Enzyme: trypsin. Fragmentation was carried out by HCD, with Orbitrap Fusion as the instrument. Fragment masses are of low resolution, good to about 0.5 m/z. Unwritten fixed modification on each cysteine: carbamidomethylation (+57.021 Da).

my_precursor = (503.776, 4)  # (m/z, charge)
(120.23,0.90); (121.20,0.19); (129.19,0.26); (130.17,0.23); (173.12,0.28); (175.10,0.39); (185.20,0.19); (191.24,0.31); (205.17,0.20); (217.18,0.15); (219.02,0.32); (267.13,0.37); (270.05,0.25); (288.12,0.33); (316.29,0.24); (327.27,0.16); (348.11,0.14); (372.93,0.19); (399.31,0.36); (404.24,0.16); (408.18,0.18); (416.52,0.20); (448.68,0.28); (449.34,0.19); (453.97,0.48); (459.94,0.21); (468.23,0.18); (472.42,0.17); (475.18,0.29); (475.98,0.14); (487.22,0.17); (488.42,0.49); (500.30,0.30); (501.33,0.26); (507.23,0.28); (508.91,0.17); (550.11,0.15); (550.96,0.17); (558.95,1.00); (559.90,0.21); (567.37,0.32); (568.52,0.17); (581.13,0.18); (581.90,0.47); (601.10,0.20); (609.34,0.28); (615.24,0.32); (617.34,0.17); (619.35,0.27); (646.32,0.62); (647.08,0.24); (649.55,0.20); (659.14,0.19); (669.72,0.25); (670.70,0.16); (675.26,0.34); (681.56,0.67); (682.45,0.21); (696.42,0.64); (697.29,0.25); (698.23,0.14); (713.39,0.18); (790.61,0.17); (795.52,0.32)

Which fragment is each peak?
507.23 -> y5, 459.94 -> y9^2, 558.95 -> y11^2, 609.34 -> y12^2, 659.14 -> y13^2, 581.90 -> y17^3, 399.31 -> b3, 567.37 -> b5, 696.42 -> b6, 795.52 -> b7, 488.42 -> b9-H2O^2, 129.19 -> a1 or y1-H2O, 120.23 -> imm. F, 697.29 -> b6 13C

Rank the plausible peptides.
1. RLEPAEVTPTKDPAAAFAK (0.99)

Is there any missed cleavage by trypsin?
Missed after R1 and K11; count 2.

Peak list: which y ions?
y5, y9, y11, y12, y13 and y17.

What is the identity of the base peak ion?
The m/z 558.95 peak is y11^2, meaning the last 11 residues (PTKDPAAAFAK), charge 2+.

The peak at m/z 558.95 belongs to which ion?
Peak at m/z 558.95, assigned y11^2: the last 11 residues (PTKDPAAAFAK), charge 2+.